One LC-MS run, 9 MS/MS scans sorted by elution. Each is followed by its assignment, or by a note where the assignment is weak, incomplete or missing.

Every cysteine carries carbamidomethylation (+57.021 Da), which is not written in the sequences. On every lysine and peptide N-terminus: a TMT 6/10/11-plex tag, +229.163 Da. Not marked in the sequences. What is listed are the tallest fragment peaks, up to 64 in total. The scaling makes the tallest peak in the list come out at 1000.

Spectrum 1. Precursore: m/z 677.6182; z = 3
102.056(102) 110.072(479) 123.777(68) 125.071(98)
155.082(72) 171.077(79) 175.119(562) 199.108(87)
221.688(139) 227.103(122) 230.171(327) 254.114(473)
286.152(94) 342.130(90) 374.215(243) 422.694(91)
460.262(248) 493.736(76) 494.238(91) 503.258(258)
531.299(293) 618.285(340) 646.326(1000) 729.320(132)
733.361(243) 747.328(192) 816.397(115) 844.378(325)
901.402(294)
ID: TEADSTS[Phospho]EGPEDEAQR (confidence 50%); TEADST[Phospho]SEGPEDEAQR (confidence 45%)
Localization is not certain.
Protein match: Inverted formin-2 (Inf2, Q0GNC1)
Precursor neutral mass: 2029.833 Da
Matched peaks for the first candidate:
102.056	imm(E)
155.082	int(GP)
175.119	y1
199.108	int(PE-CO)
227.103	int(PE)
230.171	intact tag
286.152	y2-NH3
342.130	int(PED)
374.215	y3
422.694	y7^2
460.262	b2
503.258	y4
531.299	b3
618.285	y5
646.326	b4
729.320	y6-H2O
733.361	b5
747.328	y6
816.397	b6-H2O
844.378	y7
901.402	y8

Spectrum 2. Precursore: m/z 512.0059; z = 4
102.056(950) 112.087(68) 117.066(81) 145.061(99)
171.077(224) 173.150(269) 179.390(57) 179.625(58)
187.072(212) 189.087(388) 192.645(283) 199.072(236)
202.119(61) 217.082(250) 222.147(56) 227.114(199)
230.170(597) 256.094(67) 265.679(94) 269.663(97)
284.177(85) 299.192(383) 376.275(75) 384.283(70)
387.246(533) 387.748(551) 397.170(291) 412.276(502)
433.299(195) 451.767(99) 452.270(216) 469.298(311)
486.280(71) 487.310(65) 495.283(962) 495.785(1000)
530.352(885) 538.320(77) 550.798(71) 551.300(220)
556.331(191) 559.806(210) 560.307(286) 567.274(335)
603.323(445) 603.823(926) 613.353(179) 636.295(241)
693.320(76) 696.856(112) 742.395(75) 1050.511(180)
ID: S[Phospho]LGSGESESESRPGK (confidence 99%)
Theoretical neutral mass: 2043.9880 Da
Share of listed intensity explained: 70%
Protein match: Regulator of G-protein signaling 14 (Rgs14, P97492)
Precursor neutral mass: 2043.994 Da
Matched peaks:
102.056	imm(E)
112.087	imm(R-NH3)
117.066	int(GS-CO)
145.061	int(GS)
187.072	int(GE)
189.087	int(ES-CO)
199.072	int(ES-H2O)
217.082	int(ES)
230.170	intact tag
265.679	y3^2
376.275	y1
387.246	y5^2
397.170	b1
412.276	b2-H3PO4
433.299	y2
451.767	y6^2
469.298	b3-H3PO4
486.280	y7-H2O^2
495.283	y7^2
495.785	y7^2 isotope
530.352	y3
550.798	y8-H2O^2
556.331	b4-H3PO4
559.806	y8^2
560.307	y8^2 isotope
567.274	b3
603.323	y9^2
613.353	b5-H3PO4
636.295	b4-H2O
693.320	b5-H2O
742.395	b6-H3PO4

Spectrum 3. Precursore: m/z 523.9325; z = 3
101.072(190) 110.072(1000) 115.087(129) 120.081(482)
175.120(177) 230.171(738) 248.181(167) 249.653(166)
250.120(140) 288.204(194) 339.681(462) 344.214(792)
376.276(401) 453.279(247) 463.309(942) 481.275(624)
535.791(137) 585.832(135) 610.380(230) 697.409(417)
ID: NHQS[Phospho]PSFSK (confidence 99%)
Theoretical neutral mass: 1568.7754 Da
Share of listed intensity explained: 84%
Protein match: BCLAF1 and THRAP3 family member 3 (Bclaf3, A2AG58)
Precursor neutral mass: 1568.776 Da
Matched peaks:
101.072	imm(Q)
110.072	imm(H)
120.081	imm(F)
230.171	intact tag
339.681	b4-H3PO4^2
344.214	b1
376.276	y1
453.279	a2
463.309	y2
481.275	b2
610.380	y3
697.409	y4

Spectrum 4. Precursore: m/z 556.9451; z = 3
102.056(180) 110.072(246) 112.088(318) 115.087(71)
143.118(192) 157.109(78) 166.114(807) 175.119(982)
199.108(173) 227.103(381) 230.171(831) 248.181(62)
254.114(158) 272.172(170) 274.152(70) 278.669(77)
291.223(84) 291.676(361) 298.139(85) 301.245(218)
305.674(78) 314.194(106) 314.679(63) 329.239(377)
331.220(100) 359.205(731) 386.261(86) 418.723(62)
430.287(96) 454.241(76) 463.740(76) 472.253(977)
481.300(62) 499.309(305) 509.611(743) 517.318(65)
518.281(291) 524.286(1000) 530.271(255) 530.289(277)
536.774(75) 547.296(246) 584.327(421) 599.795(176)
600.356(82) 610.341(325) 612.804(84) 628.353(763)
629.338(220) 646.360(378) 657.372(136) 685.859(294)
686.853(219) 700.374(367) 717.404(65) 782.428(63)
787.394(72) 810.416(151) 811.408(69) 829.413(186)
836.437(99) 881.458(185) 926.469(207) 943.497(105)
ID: VTS[Phospho]EPEAVSERR (confidence 98%)
Theoretical neutral mass: 1667.8083 Da
Share of listed intensity explained: 66%
Protein match: Microtubule-associated protein 2 (Map2, P20357)
Precursor neutral mass: 1667.813 Da
Matched peaks:
102.056	imm(E)
112.088	imm(R-NH3)
157.109	y1-H2O
166.114	y2^2
175.119	y1
199.108	int(EP-CO)
227.103	int(EP)
230.171	intact tag
274.152	y4^2
298.139	int(PEA)
301.245	a1
314.194	y2-NH3
314.679	y5-H2O^2
329.239	b1
331.220	y2
359.205	y6^2
430.287	b2
463.740	y8-NH3^2
472.253	y8^2
499.309	b3-H3PO4
524.286	precursor-H3PO4^3
530.271	y4-NH3
536.774	y9^2
547.296	y4
628.353	b4-H3PO4
629.338	y5-NH3
646.360	y5
700.374	y6-NH3
717.404	y6
829.413	y7-NH3
926.469	y8-NH3
943.497	y8

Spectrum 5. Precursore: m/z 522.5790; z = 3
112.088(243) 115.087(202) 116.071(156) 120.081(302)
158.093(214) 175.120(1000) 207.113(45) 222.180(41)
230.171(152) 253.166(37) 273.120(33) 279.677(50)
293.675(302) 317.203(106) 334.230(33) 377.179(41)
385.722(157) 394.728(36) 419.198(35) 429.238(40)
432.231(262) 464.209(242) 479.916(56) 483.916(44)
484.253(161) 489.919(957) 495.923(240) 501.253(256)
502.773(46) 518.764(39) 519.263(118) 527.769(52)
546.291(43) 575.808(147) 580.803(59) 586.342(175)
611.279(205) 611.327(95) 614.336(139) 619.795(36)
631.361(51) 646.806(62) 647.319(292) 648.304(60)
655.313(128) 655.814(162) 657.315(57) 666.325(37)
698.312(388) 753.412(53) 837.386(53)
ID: SDS[Phospho]LRSFSSDR (confidence 98%)
Theoretical neutral mass: 1564.7086 Da
Share of listed intensity explained: 68%
Protein match: Ankyrin-2 (Ank2, Q8C8R3)
Precursor neutral mass: 1564.715 Da
Matched peaks:
112.088	imm(R-NH3)
120.081	imm(F)
158.093	y1-NH3
175.120	y1
230.171	intact tag
273.120	y2-NH3
317.203	b1
377.179	y3
385.722	b5-H3PO4^2
419.198	y7-NH3^2
429.238	b6-H3PO4^2
432.231	b2
464.209	y4
484.253	y8^2
489.919	precursor-H3PO4^3
501.253	b3-H3PO4
502.773	b7-H3PO4^2
518.764	y9-H3PO4^2
546.291	b8-H3PO4^2
611.279	y5
614.336	b4-H3PO4
647.319	b10-H3PO4^2
698.312	y6
837.386	y7-NH3

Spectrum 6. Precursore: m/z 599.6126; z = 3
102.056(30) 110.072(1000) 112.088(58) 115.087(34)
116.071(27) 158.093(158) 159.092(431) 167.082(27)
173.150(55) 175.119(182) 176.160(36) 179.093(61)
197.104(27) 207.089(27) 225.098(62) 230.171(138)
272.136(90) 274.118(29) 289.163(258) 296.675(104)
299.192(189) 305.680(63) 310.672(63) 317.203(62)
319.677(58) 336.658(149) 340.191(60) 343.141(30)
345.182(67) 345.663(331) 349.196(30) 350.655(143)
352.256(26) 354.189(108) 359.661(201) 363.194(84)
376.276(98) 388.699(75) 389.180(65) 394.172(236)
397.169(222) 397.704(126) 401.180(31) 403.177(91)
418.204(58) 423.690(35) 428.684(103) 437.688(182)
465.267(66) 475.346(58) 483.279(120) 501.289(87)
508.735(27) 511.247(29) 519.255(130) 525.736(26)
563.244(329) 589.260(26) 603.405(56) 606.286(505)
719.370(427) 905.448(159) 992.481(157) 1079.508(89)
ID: S[Phospho]PSHSSWLSTEGGR (confidence 98%)
Theoretical neutral mass: 1795.8093 Da
Share of listed intensity explained: 73%
Protein match: Rab11 family-interacting protein 5 (Rab11fip5, Q8R361)
Precursor neutral mass: 1795.816 Da
Matched peaks:
102.056	imm(E)
110.072	imm(H)
112.088	imm(R-NH3)
158.093	y1-NH3
159.092	imm(W)
175.119	y1
197.104	int(SH-CO)
207.089	int(SH-H2O)
225.098	int(SH)
230.171	intact tag
272.136	y3-NH3
274.118	int(SW)
289.163	y3
310.672	b4-H3PO4^2
350.655	b4-H2O^2
354.189	b5-H3PO4^2
359.661	b4^2
394.172	b5-H2O^2
397.169	b1
397.704	b6-H3PO4^2
401.180	y4-NH3
403.177	b5^2
418.204	y4
437.688	b6-H2O^2
483.279	b3-H3PO4
519.255	y5
563.244	b3-H2O
589.260	y6-NH3
606.286	y6
719.370	y7
905.448	y8
992.481	y9
1079.508	y10

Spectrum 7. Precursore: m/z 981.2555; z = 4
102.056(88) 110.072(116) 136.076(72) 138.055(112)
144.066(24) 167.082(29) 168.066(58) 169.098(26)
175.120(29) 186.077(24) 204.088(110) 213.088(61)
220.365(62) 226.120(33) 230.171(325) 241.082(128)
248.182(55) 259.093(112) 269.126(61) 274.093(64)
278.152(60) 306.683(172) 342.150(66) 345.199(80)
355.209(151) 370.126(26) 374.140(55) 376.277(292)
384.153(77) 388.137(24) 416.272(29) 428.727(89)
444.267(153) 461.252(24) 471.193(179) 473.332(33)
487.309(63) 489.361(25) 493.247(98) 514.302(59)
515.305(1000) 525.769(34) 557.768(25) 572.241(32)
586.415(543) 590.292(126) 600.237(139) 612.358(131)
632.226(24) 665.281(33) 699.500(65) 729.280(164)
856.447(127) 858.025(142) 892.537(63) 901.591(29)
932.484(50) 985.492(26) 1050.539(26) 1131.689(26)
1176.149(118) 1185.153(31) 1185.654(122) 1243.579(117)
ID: DVAPPM[Oxidation]EEEIVPGNDTTS[Phospho]PKETETTLPIK (confidence 95%)
Theoretical neutral mass: 3920.9826 Da
Share of listed intensity explained: 68%
Protein match: Microtubule-associated protein 4 (Map4, P27546)
Precursor neutral mass: 3920.993 Da
Matched peaks:
102.056	imm(E)
169.098	int(AP)
230.171	intact tag
241.082	int(EE-H2O)
259.093	int(EE)
269.126	int(PGN)
342.150	int(PPM[Oxidation])
345.199	b1
370.126	int(EEE-H2O)
374.140	int(PM[Oxidation]E)
376.277	y1
384.153	int(PGND)
388.137	int(EEE)
416.272	a2
444.267	b2
471.193	int(PPM[Oxidation]E)
487.309	a3
489.361	y2
515.305	b3
586.415	y3
600.237	int(PPM[Oxidation]EE)
612.358	b4
632.226	int(PM[Oxidation]EEE)
699.500	y4
729.280	int(PPM[Oxidation]EEE)
856.447	b6
858.025	y11^2
892.537	y12-H3PO4^2
901.591	y6
985.492	b7
1050.539	b8-CH4SO
1131.689	y8
1185.153	y18-H3PO4^2
1243.579	b9

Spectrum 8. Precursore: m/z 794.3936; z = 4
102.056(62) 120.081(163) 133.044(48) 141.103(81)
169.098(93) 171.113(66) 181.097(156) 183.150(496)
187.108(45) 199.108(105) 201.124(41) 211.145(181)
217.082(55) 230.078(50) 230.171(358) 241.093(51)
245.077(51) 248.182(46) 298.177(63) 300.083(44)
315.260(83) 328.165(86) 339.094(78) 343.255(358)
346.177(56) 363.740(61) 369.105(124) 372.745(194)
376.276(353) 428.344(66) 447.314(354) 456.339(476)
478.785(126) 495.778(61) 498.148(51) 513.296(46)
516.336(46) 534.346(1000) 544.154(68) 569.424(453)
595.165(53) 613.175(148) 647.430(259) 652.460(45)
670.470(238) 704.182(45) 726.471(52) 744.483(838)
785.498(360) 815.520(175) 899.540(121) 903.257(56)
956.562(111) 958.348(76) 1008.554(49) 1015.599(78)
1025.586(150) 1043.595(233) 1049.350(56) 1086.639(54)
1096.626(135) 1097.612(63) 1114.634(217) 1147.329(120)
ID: LILTDNGSAPTFCS[Phospho]DDEDVAPLSAK (confidence 50%); LILTDNGSAPT[Phospho]FCSDDEDVAPLSAK (confidence 45%)
Localization is not certain.
Protein match: Protein FAM193A (Fam193a, Q8CGI1)
Precursor neutral mass: 3173.545 Da
Matched peaks for the first candidate:
102.056	imm(E)
120.081	imm(F)
133.044	imm(C(cam))
141.103	int(AP-CO)
169.098	int(AP)
171.113	int(VA)
181.097	int(PT-H2O)
183.150	int(PL-CO)
199.108	int(PT)
201.124	int(LS)
211.145	int(PL)
217.082	int(TD)
230.078	int(DN)
230.171	intact tag
245.077	int(DE)
298.177	int(PLS)
315.260	a1
328.165	int(PTF-H2O)
343.255	b1
346.177	int(PTF)
363.740	y5-H2O^2
372.745	y5^2
376.276	y1
428.344	a2
447.314	y2
456.339	b2
516.336	y3-H2O
534.346	y3
569.424	b3
647.430	y4
652.460	b4-H2O
670.470	b4
726.471	y5-H2O
744.483	y5
785.498	b5
815.520	y6
899.540	b6
956.562	b7
1015.599	a8
1025.586	b8-H2O
1043.595	b8
1086.639	a9
1096.626	b9-H2O
1097.612	b9-NH3
1114.634	b9

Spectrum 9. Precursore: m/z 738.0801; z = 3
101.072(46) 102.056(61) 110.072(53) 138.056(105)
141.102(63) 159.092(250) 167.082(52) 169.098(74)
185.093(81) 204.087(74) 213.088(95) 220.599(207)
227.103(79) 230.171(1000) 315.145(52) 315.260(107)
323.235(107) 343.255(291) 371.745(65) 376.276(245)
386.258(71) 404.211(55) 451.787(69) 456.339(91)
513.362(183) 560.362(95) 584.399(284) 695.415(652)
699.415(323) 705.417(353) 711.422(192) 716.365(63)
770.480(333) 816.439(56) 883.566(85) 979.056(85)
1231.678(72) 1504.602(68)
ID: ILGAWLAEETSS[Phospho]LRK (confidence 50%); ILGAWLAEETS[Phospho]SLRK (confidence 30%); ILGAWLAEET[Phospho]SSLRK (confidence 20%)
Localization is not certain.
Protein match: Neurochondrin (Ncdn, Q9Z0E0)
Precursor neutral mass: 2211.218 Da
Matched peaks for the first candidate:
102.056	imm(E)
159.092	imm(W)
230.171	intact tag
315.145	int(GAW)
315.260	a1
323.235	y3^2
343.255	b1
376.276	y1
451.787	y6-H3PO4^2
456.339	b2
513.362	b3
584.399	b4
705.417	precursor-H3PO4^3
770.480	b5
883.566	b6
1231.678	y9-H3PO4

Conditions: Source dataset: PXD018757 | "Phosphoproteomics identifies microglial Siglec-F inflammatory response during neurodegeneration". Organism: Mus musculus. Conditions of this sample: method: TMT labelled, phosphopeptide enrichment, LC-MS/MS. Peptides were generated by digestion with trypsin. Fragmentation mode: HCD.